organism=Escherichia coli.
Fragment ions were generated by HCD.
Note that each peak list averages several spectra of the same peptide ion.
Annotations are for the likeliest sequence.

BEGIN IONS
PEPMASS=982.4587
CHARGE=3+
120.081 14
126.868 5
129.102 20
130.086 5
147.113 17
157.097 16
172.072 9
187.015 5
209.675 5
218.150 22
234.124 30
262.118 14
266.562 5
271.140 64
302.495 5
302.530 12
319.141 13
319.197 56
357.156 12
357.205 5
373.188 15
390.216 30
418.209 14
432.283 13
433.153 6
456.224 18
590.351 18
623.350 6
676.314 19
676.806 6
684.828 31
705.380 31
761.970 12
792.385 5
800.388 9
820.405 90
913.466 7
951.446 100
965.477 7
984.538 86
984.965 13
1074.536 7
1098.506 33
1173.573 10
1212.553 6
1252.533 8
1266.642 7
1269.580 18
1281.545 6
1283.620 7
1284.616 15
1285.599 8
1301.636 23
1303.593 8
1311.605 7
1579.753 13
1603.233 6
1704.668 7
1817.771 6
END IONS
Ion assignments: 147.113 y1+ +K, 218.150 y2+ +A, 319.197 y3+ +T, 432.283 y4+ +I, 590.351 y6+ +SA, 705.380 y7+ +D, 820.405 y8+ +D, 951.446 y9+ +M, 1098.506 y10+ +F, 1212.553 y11+ +N, 1269.580 y12+ +G, 684.828 y13++ +V, 129.102 y1-H2O+, 130.086 y1-NH3+, 676.314 y13-NH3++, 157.097 int. VG, 172.072 int. GN, 234.124 int. NF-CO, 262.118 int. NF, 271.140 int. VGN, 319.141 int. GNF, 418.209 int. VGNF, 120.081 F immonium, 676.806 y13-NH3++ 13C
Likeliest peptide: TNESAGQKVDSSMNKVGNFMDDSAITAK (prob. 0.90)
Mods: none | Formula: C120H197N35O47S2 | Stretches of unproven order: T1-K15, S23-A24